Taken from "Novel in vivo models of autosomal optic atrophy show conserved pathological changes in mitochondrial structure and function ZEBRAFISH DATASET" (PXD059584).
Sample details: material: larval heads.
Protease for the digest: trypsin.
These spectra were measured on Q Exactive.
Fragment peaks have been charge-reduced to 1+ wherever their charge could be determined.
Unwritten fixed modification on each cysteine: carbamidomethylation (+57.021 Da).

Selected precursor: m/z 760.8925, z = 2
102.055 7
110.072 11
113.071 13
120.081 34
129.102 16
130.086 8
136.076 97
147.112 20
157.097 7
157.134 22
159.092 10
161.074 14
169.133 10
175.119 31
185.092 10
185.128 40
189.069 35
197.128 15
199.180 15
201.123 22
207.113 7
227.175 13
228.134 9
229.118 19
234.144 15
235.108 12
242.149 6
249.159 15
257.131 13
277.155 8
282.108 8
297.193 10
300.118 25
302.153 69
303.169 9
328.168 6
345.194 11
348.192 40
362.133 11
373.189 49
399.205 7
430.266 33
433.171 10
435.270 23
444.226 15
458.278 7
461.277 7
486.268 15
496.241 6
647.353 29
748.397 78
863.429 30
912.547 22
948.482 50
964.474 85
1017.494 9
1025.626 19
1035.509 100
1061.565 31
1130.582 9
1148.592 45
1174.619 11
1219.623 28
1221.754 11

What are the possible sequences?
  GMLALATDTPDFLR (99%)

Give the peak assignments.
{"y9": 1035.509, "y8": 964.474, "y6": 748.397, "b3": 302.153, "b4": 373.189, "y10": 1148.592, "int. LA": 185.128, "b2": 189.069, "Imm-F": 120.081, "y1": 175.119, "y7": 863.429, "y5": 647.353, "y11": 1219.623, "y3": 435.270, "int. LA-CO": 157.134, "b5": 486.268, "a2": 161.074, "a4": 345.194, "y9-H2O": 1017.494, "y10-H2O": 1130.582, "a5": 458.278}

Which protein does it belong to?
Nebulin isoform X1 (neb, A0AC58GGB3), residues 5779 to 5792.